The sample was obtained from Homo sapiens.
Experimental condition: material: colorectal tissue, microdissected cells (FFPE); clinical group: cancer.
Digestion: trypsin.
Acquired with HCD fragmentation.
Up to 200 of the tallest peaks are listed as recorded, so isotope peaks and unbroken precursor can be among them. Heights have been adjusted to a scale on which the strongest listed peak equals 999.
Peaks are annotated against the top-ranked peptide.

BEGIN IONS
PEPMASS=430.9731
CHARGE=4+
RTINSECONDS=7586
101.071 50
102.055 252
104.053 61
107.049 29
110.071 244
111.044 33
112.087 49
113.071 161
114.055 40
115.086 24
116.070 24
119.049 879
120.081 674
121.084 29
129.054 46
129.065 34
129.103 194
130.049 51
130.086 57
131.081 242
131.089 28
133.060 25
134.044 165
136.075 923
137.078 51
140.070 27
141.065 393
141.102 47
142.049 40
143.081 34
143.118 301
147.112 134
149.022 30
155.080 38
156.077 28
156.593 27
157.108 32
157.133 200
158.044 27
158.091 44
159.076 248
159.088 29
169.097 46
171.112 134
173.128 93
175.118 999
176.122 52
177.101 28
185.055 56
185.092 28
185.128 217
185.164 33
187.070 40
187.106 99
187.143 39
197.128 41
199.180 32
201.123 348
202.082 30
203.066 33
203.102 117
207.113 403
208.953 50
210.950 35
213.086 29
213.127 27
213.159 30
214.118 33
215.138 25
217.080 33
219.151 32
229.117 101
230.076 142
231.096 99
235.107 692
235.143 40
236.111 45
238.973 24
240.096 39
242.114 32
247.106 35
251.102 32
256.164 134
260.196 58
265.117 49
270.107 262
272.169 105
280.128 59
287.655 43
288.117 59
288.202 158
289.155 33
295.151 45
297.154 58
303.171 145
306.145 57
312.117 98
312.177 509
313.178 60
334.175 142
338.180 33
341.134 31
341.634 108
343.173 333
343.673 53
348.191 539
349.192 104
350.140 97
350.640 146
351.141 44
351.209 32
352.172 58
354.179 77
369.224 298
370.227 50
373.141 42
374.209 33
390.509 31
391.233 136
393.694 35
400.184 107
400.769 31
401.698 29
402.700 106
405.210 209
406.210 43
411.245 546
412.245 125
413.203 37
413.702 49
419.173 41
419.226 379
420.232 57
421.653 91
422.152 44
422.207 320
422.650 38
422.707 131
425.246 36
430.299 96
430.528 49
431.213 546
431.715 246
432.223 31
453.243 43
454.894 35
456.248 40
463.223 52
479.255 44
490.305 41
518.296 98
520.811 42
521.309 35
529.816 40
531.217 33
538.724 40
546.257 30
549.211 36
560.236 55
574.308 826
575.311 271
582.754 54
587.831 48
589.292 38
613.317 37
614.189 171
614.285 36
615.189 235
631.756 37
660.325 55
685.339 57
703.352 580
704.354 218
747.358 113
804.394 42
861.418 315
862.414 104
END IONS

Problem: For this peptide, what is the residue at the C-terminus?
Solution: Arginine, symbol R.

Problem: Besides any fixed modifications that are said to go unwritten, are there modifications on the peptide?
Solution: Modifications to report: none.

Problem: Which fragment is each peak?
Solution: y1 +R = 175.118; y2 +H = 312.177; y2^2 = 156.593; y3 +V = 411.245; y4 +Y = 574.308; y4^2 = 287.655; y5 +E = 703.352; y6 +T = 804.394; y6^2 = 402.700; y7 +G = 861.418; b2 +YA = 235.107; b3 +I = 348.191; b4 +A = 419.226; b5 +V = 518.296; b7 +ND = 747.358; y1-H2O = 157.108; y1-NH3 = 158.091; y2-NH3 = 295.151; y5-H2O = 685.339; y5-H2O^2 = 343.173; y6-H2O^2 = 393.694; y7-H2O^2 = 422.207; a2 = 207.113; a4 = 391.233; int(GT-CO) = 131.081; int(GT-H2O) = 141.065; int(AV-CO) = 143.118; int(AI-CO) = 157.133; int(GT) = 159.076; int(AV) = 171.112; int(AI) = 185.128; int(DL-CO) = 201.123; int(ND-CO) = 202.082; int(TE-CO) = 203.102; int(TE-H2O) = 213.086; int(VN) = 214.118; int(DL) = 229.117; int(ND) = 230.076; int(TE) = 231.096; int(AIA) = 256.164; int(GTE-H2O) = 270.107; int(GTE) = 288.117; int(AVND) = 400.184; imm(E) = 102.055; imm(H) = 110.071; imm(R-NH3) = 112.087; imm(Y) = 136.075; imm(Y) isotope = 137.078; y1 isotope = 176.122; b2 isotope = 236.111; y2 isotope = 313.178; y5-H2O^2 isotope = 343.673; b3 isotope = 349.192; y3 isotope = 412.245; b4 isotope = 420.232; y7-H2O^2 isotope = 422.707; y4 isotope = 575.311; y5 isotope = 704.354; y7 isotope = 862.414

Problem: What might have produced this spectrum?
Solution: {"YAIAVNDLGTEYVHR": "99%"}

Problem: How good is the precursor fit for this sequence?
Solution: That is an error of +3.1 ppm, since the calculated m/z is 430.9718.